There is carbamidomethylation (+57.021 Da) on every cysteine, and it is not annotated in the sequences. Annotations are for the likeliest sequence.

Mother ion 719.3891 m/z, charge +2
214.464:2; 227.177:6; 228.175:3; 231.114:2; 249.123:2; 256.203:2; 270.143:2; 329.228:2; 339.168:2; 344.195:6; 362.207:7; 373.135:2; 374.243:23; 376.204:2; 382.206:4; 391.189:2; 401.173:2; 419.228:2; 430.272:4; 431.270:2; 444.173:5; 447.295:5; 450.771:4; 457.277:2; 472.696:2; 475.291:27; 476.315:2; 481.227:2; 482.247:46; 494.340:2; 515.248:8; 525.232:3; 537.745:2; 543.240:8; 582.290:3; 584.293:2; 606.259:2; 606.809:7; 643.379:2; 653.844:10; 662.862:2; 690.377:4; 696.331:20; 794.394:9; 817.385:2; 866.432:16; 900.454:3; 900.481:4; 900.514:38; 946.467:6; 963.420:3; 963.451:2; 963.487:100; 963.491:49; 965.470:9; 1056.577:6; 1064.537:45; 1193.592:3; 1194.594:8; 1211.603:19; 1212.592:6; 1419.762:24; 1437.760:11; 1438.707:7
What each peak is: 419.228 (y4), 582.290 (y5), 696.331 (y6), 866.432 (y8), 963.491 (y9), 482.247 (y9^2), 1064.537 (y10), 1211.603 (y11), 227.177 (b2), 374.243 (b3), 475.291 (b4), 643.379 (b6), 946.467 (y9-NH3), 1193.592 (y11-H2O), 1194.594 (y11-NH3), 653.844 (y12-H2O^2), 457.277 (b4-H2O), 447.295 (a4), 231.114 (internal FT-H2O), 249.123 (internal FT), 270.143 (internal TPA), 344.195 (internal LFT-H2O), 362.207 (internal LFT), 382.206 (internal PAVN)
Candidate peptides:
1. ILFTPAVNYNTGK - 0.99
Chemical formula: C67H104N16O19; Calculated monoisotopic mass: 1436.7664 Da; Mass error: -1.9 ppm; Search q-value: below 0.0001; Source protein: TonB-dependent receptor (CCNA_03249, A0A0H3CBW4)

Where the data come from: The biological material was derived from Caulobacter vibrioides NA1000. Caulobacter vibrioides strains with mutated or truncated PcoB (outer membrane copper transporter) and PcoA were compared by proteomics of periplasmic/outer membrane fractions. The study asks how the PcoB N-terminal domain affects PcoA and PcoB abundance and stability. Sample details: strain: NA1000; medium: PYE. Protease: trypsin. What were the spectra measured on? timsTOF Pro.